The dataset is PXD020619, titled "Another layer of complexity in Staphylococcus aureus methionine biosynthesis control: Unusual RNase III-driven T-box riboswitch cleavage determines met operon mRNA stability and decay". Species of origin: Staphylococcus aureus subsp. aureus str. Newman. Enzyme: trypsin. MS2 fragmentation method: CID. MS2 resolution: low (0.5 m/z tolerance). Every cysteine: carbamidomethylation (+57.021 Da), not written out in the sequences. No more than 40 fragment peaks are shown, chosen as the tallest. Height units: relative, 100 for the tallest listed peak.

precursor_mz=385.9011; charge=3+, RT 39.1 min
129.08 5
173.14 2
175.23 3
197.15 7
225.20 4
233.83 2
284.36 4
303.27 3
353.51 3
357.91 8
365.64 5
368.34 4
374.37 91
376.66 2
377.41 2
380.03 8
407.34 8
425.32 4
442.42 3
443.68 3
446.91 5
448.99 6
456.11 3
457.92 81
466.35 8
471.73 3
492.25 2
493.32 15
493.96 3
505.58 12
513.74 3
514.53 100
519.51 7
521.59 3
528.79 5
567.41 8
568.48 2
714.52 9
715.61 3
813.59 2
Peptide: KITVFTYKR
Reliability: 99%
Theoretical neutral mass: 1154.6812 Da
Share of listed intensity explained: 58%
Bond coverage: 8 of 8
Protein match: Large ribosomal subunit protein bL21 (rplU, A6QHI9)
Residues: 70-78
Taxon: Staphylococcus aureus
Precursor neutral mass: 1154.681 Da
Residues the ladder does not order: none
Assigned peaks:
  175.23 y1
  225.20 b2-NH3
  284.36 y4++
  303.27 y2
  357.91 y5++
  407.34 y6++
  425.32 b4-NH3
  442.42 b4
  457.92 y7++
  466.35 y3
  505.58 y8-H2O++
  514.53 y8++
  567.41 y4
  568.48 y4 13C
  714.52 y5
  715.61 y5 13C
  813.59 y6